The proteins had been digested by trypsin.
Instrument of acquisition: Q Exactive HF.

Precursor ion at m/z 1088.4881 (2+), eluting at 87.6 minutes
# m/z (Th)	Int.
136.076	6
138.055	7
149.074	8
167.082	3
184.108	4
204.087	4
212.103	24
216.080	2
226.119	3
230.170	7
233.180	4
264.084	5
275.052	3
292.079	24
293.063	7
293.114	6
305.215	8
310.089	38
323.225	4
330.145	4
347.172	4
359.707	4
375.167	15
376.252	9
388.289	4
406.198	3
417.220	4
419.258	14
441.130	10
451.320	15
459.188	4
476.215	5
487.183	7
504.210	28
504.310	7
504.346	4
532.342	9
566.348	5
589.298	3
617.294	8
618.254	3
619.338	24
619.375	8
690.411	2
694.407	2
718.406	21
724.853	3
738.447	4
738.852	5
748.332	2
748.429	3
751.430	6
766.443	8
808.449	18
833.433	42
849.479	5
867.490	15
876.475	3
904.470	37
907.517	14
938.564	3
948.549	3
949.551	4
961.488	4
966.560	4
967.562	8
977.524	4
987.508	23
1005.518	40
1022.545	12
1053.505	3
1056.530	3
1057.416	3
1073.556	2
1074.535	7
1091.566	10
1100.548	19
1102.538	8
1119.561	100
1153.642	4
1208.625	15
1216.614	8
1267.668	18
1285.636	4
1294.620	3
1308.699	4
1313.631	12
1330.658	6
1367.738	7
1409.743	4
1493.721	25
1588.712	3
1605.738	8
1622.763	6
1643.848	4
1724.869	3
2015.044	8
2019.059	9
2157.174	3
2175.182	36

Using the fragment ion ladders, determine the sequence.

Precursor at m/z 1088.4881 and 2+, hence neutral mass 2174.962 Da.

y series, read from the C-terminus, starting from water plus a proton (19.018):
y2 310.089: +291.071 = maybe C(+57.02) + M; order not shown
y3 441.130: +131.041 = M
y 1057.416: +616.286 = residues left unassigned
Delta (MH+ - last y): 1118.55 = residues left unassigned

b ions read from the N-terminal end; the starting point is a proton (1.007):
b1 376.252: +375.245 = A with the terminal +304.21
b2 504.310: +128.058 = Q
b3 619.338: +115.028 = D
b4 718.406: +99.068 = V
b5 833.433: +115.027 = D
b6 904.470: +71.037 = A
b7 1005.518: +101.048 = T
b8 1119.561: +114.043 = N
b9 1216.614: +97.053 = P
b10 1330.658: +114.044 = N
b11 1493.721: +163.063 = Y
b12 1622.763: +129.042 = E

Between the cleavages of b 1622.763 and y 441.130, by the precursor mass: 113.08 = L/I

Putting the steps together: (tmtpro)-AQDVDATNPNYELM[gap 291.071]. This is not a full sequence. L = Leu or Ile.

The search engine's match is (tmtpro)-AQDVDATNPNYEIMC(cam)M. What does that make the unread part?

- C(cam)M: calculated 291.071, observed 291.071
Its calculated mass is 2174.961 Da, and the precursor gives 2174.962.

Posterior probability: 0.99
Annotation:
136.08	Y immonium
184.11	int. NP-CO
212.10	int. NP
292.08	y2-H2O
293.11	int. YE
305.22	intact tag
310.09	y2
375.17	int. PNY
376.25	b1
406.20	int. YEI
441.13	y3
504.21	int. PNYE
504.31	b2
617.29	int. PNYEI
619.34	b3
690.41	a4
718.41	b4
748.33	int. PNYEIM
833.43	b5
876.48	a6
904.47	b6
977.52	a7
987.51	b7-H2O
1005.52	b7
1057.42	y8
1091.57	a8
1102.54	b8-NH3
1119.56	b8
1216.61	b9
1313.63	b10-NH3
1330.66	b10
1493.72	b11
1605.74	b12-NH3
1622.76	b12